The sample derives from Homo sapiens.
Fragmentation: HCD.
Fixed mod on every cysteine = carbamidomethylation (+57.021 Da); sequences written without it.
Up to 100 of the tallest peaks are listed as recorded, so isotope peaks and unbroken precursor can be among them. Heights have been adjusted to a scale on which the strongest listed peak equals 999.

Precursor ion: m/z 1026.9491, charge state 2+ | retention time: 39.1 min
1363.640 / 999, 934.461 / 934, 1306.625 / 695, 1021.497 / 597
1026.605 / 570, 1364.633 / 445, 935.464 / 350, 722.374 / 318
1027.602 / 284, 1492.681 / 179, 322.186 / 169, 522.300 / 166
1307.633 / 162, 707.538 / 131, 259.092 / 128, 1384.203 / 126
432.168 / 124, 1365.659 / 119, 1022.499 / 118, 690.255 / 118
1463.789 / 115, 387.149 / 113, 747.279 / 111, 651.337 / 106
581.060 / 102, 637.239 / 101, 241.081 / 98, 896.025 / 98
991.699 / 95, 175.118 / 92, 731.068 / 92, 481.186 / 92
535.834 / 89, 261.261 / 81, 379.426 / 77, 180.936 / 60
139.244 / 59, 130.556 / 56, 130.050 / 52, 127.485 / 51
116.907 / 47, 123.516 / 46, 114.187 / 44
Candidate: SSQEEEGPSTSPDAESLFR [firm, 99%]
Modified residues: none
Elemental formula: C84H129N23O37
Theoretical neutral mass: 2051.8920 Da
Intensity explained: 70%
Cleavages seen: 11 of 18
From protein: Melanoma-associated antigen 4 (MAGEA4, P43358)
Protein positions: 89-107
Protein's organism: Homo sapiens
Order not fixed by the main ion series: S1-E4, P8-T10, P12-D13, S16-L17
Identified fragments: 175.118 y1; 241.081 int EE-H2O; 259.092 int EE; 322.186 y2; 387.149 int QEE; 432.168 b4; 522.300 y4; 651.337 y5; 690.255 b6; 722.374 y6; 747.279 b7; 934.461 y8; 935.464 y8 iso1; 1021.497 y9; 1022.499 y9 iso1; 1306.625 y12; 1307.633 y12 iso1; 1363.640 y13; 1364.633 y13 iso1; 1492.681 y14